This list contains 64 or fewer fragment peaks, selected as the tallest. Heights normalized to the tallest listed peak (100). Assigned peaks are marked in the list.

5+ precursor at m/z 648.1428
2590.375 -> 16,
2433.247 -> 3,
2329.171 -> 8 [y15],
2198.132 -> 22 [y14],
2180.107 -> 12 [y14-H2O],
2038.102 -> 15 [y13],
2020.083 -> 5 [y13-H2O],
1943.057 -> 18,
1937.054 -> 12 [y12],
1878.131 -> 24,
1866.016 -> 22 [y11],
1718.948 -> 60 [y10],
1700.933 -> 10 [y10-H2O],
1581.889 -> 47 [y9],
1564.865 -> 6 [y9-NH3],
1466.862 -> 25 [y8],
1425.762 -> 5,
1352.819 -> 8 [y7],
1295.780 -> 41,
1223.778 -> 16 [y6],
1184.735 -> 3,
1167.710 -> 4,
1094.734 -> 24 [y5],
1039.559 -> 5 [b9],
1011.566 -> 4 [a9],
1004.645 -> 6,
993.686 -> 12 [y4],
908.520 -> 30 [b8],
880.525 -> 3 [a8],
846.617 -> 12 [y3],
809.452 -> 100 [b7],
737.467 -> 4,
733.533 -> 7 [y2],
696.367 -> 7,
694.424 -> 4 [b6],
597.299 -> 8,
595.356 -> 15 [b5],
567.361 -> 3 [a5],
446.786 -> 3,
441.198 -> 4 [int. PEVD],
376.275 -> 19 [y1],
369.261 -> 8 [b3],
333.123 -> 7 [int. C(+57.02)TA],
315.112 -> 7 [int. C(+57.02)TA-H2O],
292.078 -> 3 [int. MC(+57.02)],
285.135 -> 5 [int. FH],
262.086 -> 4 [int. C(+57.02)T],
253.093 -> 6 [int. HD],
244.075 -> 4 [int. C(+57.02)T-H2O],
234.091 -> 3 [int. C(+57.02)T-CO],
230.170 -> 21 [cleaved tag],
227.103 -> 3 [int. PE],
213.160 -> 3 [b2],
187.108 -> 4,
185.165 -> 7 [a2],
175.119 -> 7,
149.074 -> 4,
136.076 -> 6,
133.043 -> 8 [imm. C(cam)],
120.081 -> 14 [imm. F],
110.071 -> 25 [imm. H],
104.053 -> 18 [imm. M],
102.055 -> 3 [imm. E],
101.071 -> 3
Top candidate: LVRPEVDVMC(+57.02)TAFHDNEETFLK(+229.16)K(+229.16)
Assignment confidence: 0.99
Molecular formula: C138[13C]8H232N34[15N]2O42S2
Error: +0.0 ppm
Matched intensity: 80%
Bond coverage: 20 of 22
Source protein: Albumin (ALB, P02768)
Protein positions: 139-161
Protein's organism: Homo sapiens
Stretches of unproven order: L1-V2, P4-E5

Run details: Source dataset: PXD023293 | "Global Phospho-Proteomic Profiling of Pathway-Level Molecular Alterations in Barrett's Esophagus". Sample from Homo sapiens. Conditions of this sample: material: esophageal biopsy; multiplexed: Barrett's esophagus, paired adjacent normal and non-Barrett's control biopsies. Proteolysis: trypsin. Measured on Q Exactive HF-X. Charge deconvolution was applied to those fragments whose charge was readable.